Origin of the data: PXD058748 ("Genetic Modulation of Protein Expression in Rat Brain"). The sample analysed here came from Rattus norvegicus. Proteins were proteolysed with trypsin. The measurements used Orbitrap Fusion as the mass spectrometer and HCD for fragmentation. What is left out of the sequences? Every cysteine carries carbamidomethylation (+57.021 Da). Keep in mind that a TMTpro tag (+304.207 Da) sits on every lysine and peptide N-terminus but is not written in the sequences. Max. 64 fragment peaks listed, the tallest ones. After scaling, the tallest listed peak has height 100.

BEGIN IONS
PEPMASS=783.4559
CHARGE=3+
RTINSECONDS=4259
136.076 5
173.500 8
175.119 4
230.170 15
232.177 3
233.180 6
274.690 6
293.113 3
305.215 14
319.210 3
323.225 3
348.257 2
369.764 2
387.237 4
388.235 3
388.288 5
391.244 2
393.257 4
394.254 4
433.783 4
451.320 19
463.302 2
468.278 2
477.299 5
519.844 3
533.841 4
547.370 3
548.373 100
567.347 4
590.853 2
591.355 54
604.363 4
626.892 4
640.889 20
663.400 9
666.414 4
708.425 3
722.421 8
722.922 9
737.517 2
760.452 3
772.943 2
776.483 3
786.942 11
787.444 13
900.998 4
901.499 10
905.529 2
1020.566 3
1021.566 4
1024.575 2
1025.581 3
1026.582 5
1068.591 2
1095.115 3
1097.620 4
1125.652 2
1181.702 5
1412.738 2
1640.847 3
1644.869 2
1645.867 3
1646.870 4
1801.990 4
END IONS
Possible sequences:
* KESLDVYELDPK (almost certain)
Explained intensity: 66% | Source protein: Acid ceramidase (Asah1, Q6P7S1) | Location: 298-309 | Observed mass: 2347.346 Da
Peaks accounted for: [(451.320, "y1 +K"), (548.373, "y2 +P"), (274.690, "y2++"), (663.400, "y3 +D"), (776.483, "y4 +L"), (905.529, "y5 +E"), (1068.591, "y6 +Y"), (737.517, "b1 +K"), (433.783, "b2++ +E"), (477.299, "b3++ +S"), (533.841, "b4++ +L"), (1181.702, "b5 +D"), (591.355, "b5++"), (640.889, "b6++ +V"), (722.421, "b7++ +Y"), (786.942, "b8++ +E"), (900.998, "b10++ +LD"), (293.113, "YE internal"), (136.076, "immonium Y"), (305.215, "cleaved tag"), (722.922, "b7++ iso1"), (787.444, "b8++ iso1")]